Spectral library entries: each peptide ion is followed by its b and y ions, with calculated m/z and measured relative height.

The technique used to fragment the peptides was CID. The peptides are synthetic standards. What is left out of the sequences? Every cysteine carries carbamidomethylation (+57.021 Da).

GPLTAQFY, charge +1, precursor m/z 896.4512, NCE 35
pk 329.150 3 [y2+]
pk 369.213 4 [b4+]
pk 440.250 14 [b5+]
pk 457.208 11 [y3+]
pk 528.245 5 [y4+]
pk 568.309 39 [b6+]
pk 629.293 17 [y5+]
pk 715.377 100 [b7+]
pk 742.377 4 [y6+]
pk 839.430 5 [y7+]

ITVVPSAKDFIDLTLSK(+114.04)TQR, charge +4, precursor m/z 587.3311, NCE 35
pk 215.139 5 [b2+]
pk 367.201 2 [y5++]
pk 404.225 2 [y3+]
pk 413.276 1 [b4+]
pk 423.743 2 [y6++]
pk 530.809 3 [y8++]
pk 643.853 2 [b12++]
pk 645.350 32 [y16+++]
pk 678.372 15 [y17+++]
pk 711.395 100 [y18+++]
pk 733.395 6 [y5+]
pk 745.078 35 [y19+++]
pk 846.479 2 [y6+]
pk 967.521 3 [y16++]

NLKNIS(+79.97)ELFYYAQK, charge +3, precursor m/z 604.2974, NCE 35
pk 228.134 10 [b2+]
pk 275.171 3 [y2+]
pk 336.671 6 [y5++]
pk 346.208 11 [y3+]
pk 356.229 6 [b3+]
pk 375.681 5 [b6++]
pk 410.205 46 [y6++]
pk 440.202 8 [b7++]
pk 466.747 17 [y7++]
pk 470.272 5 [b4+]
pk 496.744 32 [b8++]
pk 509.272 63 [y4+]
pk 531.269 11 [y8++]
pk 570.278 33 [b9++]
pk 583.356 22 [b5+]
pk 614.768 3 [y9++]
pk 651.810 22 [b10++]
pk 671.310 3 [y10++]
pk 672.335 100 [y5+]
pk 728.331 6 [y11++]
pk 733.342 13 [b11++]
pk 768.860 14 [b12++]
pk 792.379 75 [y12++]
pk 819.404 79 [y6+]
pk 832.890 16 [b13++]
pk 848.921 3 [y13++]
pk 879.397 22 [b7+]
pk 932.488 3 [y7+]
pk 992.481 27 [b8+]
pk 1061.530 3 [y8+]
pk 1139.550 3 [b9+]

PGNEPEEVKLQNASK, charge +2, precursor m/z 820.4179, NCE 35
pk 269.124 8 [b3+]
pk 305.182 2 [y3+]
pk 398.167 33 [b4+]
pk 419.225 7 [y4+]
pk 495.220 2 [b5+]
pk 547.283 7 [y5+]
pk 621.838 13 [y11++]
pk 624.262 8 [b6+]
pk 660.367 23 [y6+]
pk 668.331 1 [b12++]
pk 686.359 4 [y12++]
pk 703.849 4 [b13++]
pk 743.381 12 [y13++]
pk 747.365 7 [b14++]
pk 753.305 12 [b7+]
pk 771.892 14 [y14++]
pk 788.462 31 [y7+]
pk 852.373 20 [b8+]
pk 887.531 19 [y8+]
pk 980.468 11 [b9+]
pk 1016.573 12 [y9+]
pk 1093.552 7 [b10+]
pk 1145.616 4 [y10+]
pk 1221.611 11 [b11+]
pk 1242.669 100 [y11+]
pk 1335.654 5 [b12+]
pk 1371.711 4 [y12+]
pk 1406.691 5 [b13+]

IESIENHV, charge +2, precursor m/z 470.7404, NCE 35
pk 243.134 52 [b2+]
pk 330.166 6 [b3+]
pk 369.188 6 [y3+]
pk 412.201 8 [b7++]
pk 414.198 4 [y7++]
pk 443.250 5 [b4+]
pk 498.231 13 [y4+]
pk 572.293 2 [b5+]
pk 611.315 6 [y5+]
pk 698.347 100 [y6+]
pk 827.389 6 [y7+]

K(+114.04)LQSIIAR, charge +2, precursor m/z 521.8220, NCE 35
pk 175.119 17 [y1+]
pk 246.156 18 [y2+]
pk 342.706 3 [b5++]
pk 344.211 1 [y6++]
pk 356.229 33 [b2+]
pk 359.240 38 [y3+]
pk 399.248 1 [b6++]
pk 400.753 2 [y7++]
pk 434.766 3 [b7++]
pk 472.324 13 [y4+]
pk 484.288 37 [b3+]
pk 559.356 56 [y5+]
pk 571.320 5 [b4+]
pk 684.404 24 [b5+]
pk 687.415 100 [y6+]
pk 797.488 17 [b6+]
pk 800.499 11 [y7+]
pk 868.525 11 [b7+]

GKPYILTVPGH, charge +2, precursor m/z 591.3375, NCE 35
pk 186.124 10 [b2+]
pk 213.098 3 [y2+]
pk 310.151 57 [y3+]
pk 409.219 13 [y4+]
pk 446.240 3 [b4+]
pk 498.779 100 [y9++]
pk 510.267 20 [y5+]
pk 513.803 3 [b10++]
pk 559.324 37 [b5+]
pk 562.827 3 [y10++]
pk 623.351 27 [y6+]
pk 672.408 27 [b6+]
pk 736.435 20 [y7+]
pk 773.456 13 [b7+]
pk 872.524 47 [b8+]
pk 899.499 7 [y8+]
pk 996.551 80 [y9+]
pk 1026.598 7 [b10+]

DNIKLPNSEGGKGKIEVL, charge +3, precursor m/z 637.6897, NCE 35
pk 230.077 24 [b2+]
pk 231.170 6 [y2+]
pk 329.710 1 [y6++]
pk 343.161 13 [b3+]
pk 360.213 2 [y3+]
pk 393.758 1 [y7++]
pk 398.222 2 [b7++]
pk 422.269 2 [y8++]
pk 441.738 5 [b8++]
pk 450.779 27 [y9++]
pk 471.256 8 [b4+]
pk 473.297 2 [y4+]
pk 506.259 9 [b9++]
pk 515.301 9 [y10++]
pk 534.770 4 [b10++]
pk 558.817 6 [y11++]
pk 563.280 10 [b11++]
pk 584.340 69 [b5+]
pk 601.392 11 [y5+]
pk 615.838 12 [y12++]
pk 627.328 2 [b12++]
pk 655.839 30 [b13++]
pk 658.413 11 [y6+]
pk 664.364 47 [y13++]
pk 681.393 1 [b6+]
pk 719.886 32 [b14++]
pk 720.906 98 [y14++]
pk 776.428 25 [b15++]
pk 784.954 100 [y15++]
pk 786.508 4 [y7+]
pk 795.436 8 [b7+]
pk 840.949 44 [b16++]
pk 843.530 4 [y8+]
pk 882.468 10 [b8+]
pk 890.484 20 [b17++]
pk 898.517 6 [y17++]
pk 900.551 13 [y9+]
pk 1011.511 10 [b9+]
pk 1029.594 3 [y10+]
pk 1116.626 2 [y11+]
pk 1125.553 1 [b11+]

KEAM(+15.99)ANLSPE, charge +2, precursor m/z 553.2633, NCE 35
pk 245.113 71 [y2+]
pk 258.145 4 [b2+]
pk 332.145 12 [y3+]
pk 387.694 8 [b7++]
pk 476.217 4 [b4+]
pk 479.737 38 [b9++]
pk 547.254 50 [b5+]
pk 630.309 8 [y6+]
pk 661.297 4 [b6+]
pk 774.381 17 [b7+]
pk 861.413 100 [b8+]
pk 958.466 12 [b9+]

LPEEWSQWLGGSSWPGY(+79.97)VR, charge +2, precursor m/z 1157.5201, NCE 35
pk 469.229 2 [b4+]
pk 517.217 3 [y3+]
pk 574.238 5 [y4+]
pk 629.784 1 [y11++]
pk 655.309 4 [b5+]
pk 671.291 100 [y5+]
pk 742.341 1 [b6+]
pk 830.369 3 [y14++]
pk 857.371 21 [y6+]
pk 870.399 7 [b7+]
pk 923.409 1 [y15++]
pk 944.403 19 [y7+]
pk 987.930 2 [y16++]
pk 1031.435 14 [y8+]
pk 1052.452 4 [y17++]
pk 1056.479 11 [b8+]
pk 1088.456 23 [y9+]
pk 1100.978 5 [y18++]
pk 1145.478 47 [y10+]
pk 1169.563 10 [b9+]
pk 1226.584 9 [b10+]
pk 1258.562 29 [y11+]
pk 1283.605 5 [b11+]
pk 1370.638 7 [b12+]
pk 1444.641 23 [y12+]
pk 1457.670 7 [b13+]
pk 1572.699 1 [y13+]
pk 1643.749 28 [b14+]
pk 1659.732 16 [y14+]
pk 1845.811 6 [y15+]

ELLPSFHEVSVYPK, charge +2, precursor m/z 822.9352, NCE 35
pk 243.134 4 [b2+]
pk 244.166 9 [y2+]
pk 356.218 3 [b3+]
pk 407.229 17 [y3+]
pk 479.753 2 [y8++]
pk 506.297 2 [y4+]
pk 540.303 1 [b5+]
pk 553.287 5 [y9++]
pk 593.329 13 [y5+]
pk 596.803 3 [y10++]
pk 645.330 100 [y11++]
pk 687.371 3 [b6+]
pk 692.398 12 [y6+]
pk 701.872 23 [y12++]
pk 749.882 2 [b13++]
pk 758.414 7 [y13++]
pk 953.473 3 [b8+]
pk 958.499 25 [y8+]
pk 1052.541 5 [b9+]
pk 1105.568 7 [y9+]
pk 1139.573 1 [b10+]
pk 1192.600 7 [y10+]
pk 1238.642 8 [b11+]
pk 1289.652 56 [y11+]
pk 1401.705 17 [b12+]
pk 1402.737 18 [y12+]
pk 1498.758 1 [b13+]

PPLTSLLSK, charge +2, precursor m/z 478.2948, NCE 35
pk 147.113 3 [y1+]
pk 195.113 3 [b2+]
pk 234.145 11 [y2+]
pk 308.197 4 [b3+]
pk 347.229 4 [y3+]
pk 381.242 3 [y7++]
pk 409.245 5 [b4+]
pk 429.768 100 [y8++]
pk 460.313 24 [y4+]
pk 496.277 4 [b5+]
pk 547.345 6 [y5+]
pk 609.361 7 [b6+]
pk 648.393 21 [y6+]
pk 722.445 17 [b7+]
pk 761.477 18 [y7+]
pk 809.477 8 [b8+]
pk 858.529 47 [y8+]

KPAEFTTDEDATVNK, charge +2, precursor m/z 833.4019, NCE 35
pk 261.156 11 [y2+]
pk 297.192 2 [b3+]
pk 360.224 6 [y3+]
pk 426.235 6 [b4+]
pk 445.716 4 [b8++]
pk 446.206 1 [y8++]
pk 461.272 7 [y4+]
pk 510.238 1 [b9++]
pk 532.309 29 [y5+]
pk 547.254 2 [y10++]
pk 567.751 4 [b10++]
pk 573.303 11 [b5+]
pk 603.270 2 [b11++]
pk 620.788 2 [y11++]
pk 647.336 11 [y6+]
pk 653.794 12 [b12++]
pk 674.351 8 [b6+]
pk 685.310 4 [y12++]
pk 703.328 5 [b13++]
pk 720.828 18 [y13++]
pk 760.349 28 [b14++]
pk 769.354 100 [y14++]
pk 775.398 8 [b7+]
pk 776.378 34 [y7+]
pk 890.425 22 [b8+]
pk 891.405 20 [y8+]
pk 992.453 15 [y9+]
pk 1019.468 9 [b9+]
pk 1093.501 21 [y10+]
pk 1134.495 37 [b10+]
pk 1205.532 17 [b11+]
pk 1240.569 23 [y11+]
pk 1306.580 15 [b12+]
pk 1369.612 28 [y12+]
pk 1405.648 33 [b13+]
pk 1440.649 25 [y13+]
pk 1519.691 8 [b14+]
pk 1537.702 13 [y14+]